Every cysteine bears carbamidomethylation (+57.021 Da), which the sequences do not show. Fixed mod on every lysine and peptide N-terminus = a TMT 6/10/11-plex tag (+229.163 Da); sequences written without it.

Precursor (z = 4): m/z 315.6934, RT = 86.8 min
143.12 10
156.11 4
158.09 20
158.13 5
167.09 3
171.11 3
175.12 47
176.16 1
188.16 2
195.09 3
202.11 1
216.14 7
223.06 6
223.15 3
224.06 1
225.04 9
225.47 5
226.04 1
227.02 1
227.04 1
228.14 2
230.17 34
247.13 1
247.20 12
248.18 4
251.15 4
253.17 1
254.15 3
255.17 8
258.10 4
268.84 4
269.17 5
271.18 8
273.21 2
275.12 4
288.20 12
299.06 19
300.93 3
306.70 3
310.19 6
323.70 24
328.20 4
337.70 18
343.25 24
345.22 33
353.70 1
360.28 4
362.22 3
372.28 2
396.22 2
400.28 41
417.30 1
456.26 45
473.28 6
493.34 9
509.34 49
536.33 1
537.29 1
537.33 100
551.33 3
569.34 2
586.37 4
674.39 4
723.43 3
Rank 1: LGHHLQGLR
Chance of being right: 99%
Mods: only the fixed ones
Theoretical neutral mass: 1258.7461 Da
Cleavages seen: 8 of 8
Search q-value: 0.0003
Organism: Homo sapiens
Neutral mass: 1258.744 Da
Peak identities: 143.12 (internal GL-CO), 158.09 (y1-NH3), 167.09 (internal GH-CO), 171.11 (internal GL), 175.12 (y1), 195.09 (internal GH), 223.15 (internal HL-CO), 225.47 (b4^3), 230.17 (cleaved tag), 247.13 (internal HH-CO), 251.15 (internal HL), 269.17 (b3^2), 271.18 (y2-NH3), 275.12 (internal HH), 288.20 (y2), 328.20 (y3-NH3), 337.70 (b4^2), 343.25 (b1), 345.22 (y3), 353.70 (y6-NH3^2), 362.22 (y6^2), 372.28 (a2), 400.28 (b2), 456.26 (y4-NH3), 473.28 (y4), 509.34 (a3), 537.33 (b3), 569.34 (y5-NH3), 586.37 (y5), 674.39 (b4), 723.43 (y6)

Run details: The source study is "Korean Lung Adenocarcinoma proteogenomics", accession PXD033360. Derived from Homo sapiens. Conditions of this sample: material: lung tissue; clinical group: never-smoker lung adenocarcinoma without EGFR or ALK alteration; extract: tryptic peptides, high-pH reversed-phase fraction, global proteome; fraction: 12. The sample was digested using trypsin. Instrument: Q Exactive (fragmentation by HCD).